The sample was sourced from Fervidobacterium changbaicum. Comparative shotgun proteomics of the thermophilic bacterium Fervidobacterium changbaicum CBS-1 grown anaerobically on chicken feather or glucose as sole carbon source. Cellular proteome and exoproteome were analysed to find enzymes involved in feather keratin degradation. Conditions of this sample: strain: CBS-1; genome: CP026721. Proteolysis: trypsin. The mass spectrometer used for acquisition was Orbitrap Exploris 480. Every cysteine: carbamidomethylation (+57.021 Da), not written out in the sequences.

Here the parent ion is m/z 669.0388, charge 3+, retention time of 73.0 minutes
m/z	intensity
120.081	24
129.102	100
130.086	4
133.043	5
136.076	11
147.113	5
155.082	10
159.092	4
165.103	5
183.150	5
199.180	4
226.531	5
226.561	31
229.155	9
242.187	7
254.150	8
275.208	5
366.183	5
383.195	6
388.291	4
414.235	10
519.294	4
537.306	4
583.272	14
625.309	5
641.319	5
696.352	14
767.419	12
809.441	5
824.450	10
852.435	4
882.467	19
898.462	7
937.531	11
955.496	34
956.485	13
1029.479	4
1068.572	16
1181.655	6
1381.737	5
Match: IKPGVEAEIIGMSYEIKK - 0.99
Monoisotopic mass: 2004.0965 Da
Precursor mass error: -1.0 ppm
Matched intensity: 61%
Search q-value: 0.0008
Source protein: Elongation factor Tu (tuf, A0ABX5QRM1)
Position in protein: 241-258
Taxon: Fervidobacterium changbaicum
Order not fixed by the main ion series: I1-K2, P3-E6, A7-E8, S13-E15
Fragment annotation: y1-H2O (129.10), y1-NH3 (130.09), Imm-Y (136.08), y1 (147.11), b2 (242.19), int. PGV (254.15), y2 (275.21), y3 (388.29), int. PGVEAE (583.27), y6 (767.42), b8 (824.45), y16++ (882.47), y7 (898.46), b9 (937.53), y8 (955.50), y9 (1068.57), y10 (1181.66), y12 (1381.74)